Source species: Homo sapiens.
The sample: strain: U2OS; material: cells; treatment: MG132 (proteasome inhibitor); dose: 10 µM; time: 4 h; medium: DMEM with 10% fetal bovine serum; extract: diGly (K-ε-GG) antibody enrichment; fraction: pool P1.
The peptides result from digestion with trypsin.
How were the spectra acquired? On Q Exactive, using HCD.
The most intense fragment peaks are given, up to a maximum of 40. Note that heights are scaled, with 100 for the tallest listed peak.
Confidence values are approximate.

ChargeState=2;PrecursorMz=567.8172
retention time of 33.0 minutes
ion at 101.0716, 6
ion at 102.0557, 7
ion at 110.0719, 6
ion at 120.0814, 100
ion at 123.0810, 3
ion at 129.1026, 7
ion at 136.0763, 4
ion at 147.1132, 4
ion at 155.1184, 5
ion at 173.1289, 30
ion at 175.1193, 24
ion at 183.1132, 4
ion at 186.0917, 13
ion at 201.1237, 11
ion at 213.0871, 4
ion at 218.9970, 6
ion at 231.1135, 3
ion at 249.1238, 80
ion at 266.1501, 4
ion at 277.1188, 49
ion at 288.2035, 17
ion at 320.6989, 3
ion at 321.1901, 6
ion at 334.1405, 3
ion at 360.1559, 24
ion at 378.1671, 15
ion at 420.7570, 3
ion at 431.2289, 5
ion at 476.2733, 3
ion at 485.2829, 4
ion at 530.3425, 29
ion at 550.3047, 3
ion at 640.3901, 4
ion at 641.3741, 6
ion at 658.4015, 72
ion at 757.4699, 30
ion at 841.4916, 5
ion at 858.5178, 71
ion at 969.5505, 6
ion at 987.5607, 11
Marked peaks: y1+ +R = 175.1193; y2+ +L = 288.2035; y3+ +K(+114.04) = 530.3425; y4+ +Q = 658.4015; y5+ +V = 757.4699; y6+ +T = 858.5178; y7+ +E = 987.5607; b2+ +FE = 277.1188; b3+ +T = 378.1671; y4-H2O+ = 640.3901; y4-NH3+ = 641.3741; y4-NH3++ = 321.1901; y6-NH3+ = 841.4916; y6-H2O++ = 420.7570; y7-H2O+ = 969.5505; y7-H2O++ = 485.2829; b3-H2O+ = 360.1559; a2+ = 249.1238; int(TV-CO) = 173.1289; int(TV-H2O) = 183.1132; int(TV) = 201.1237; immonium Q = 101.0716; immonium E = 102.0557; immonium F = 120.0814
Best match: FETVQK(+114.04)LR (99%)
PTMs: a diglycine remnant of ubiquitin on K6
Elemental formula: C50H83N15O15
Theoretical neutral mass: 1133.6193 Da
Bond coverage: 7 of 7
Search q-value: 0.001
Protein's organism: Homo sapiens
Observed mass: 1133.620 Da
Stretches of unproven order: none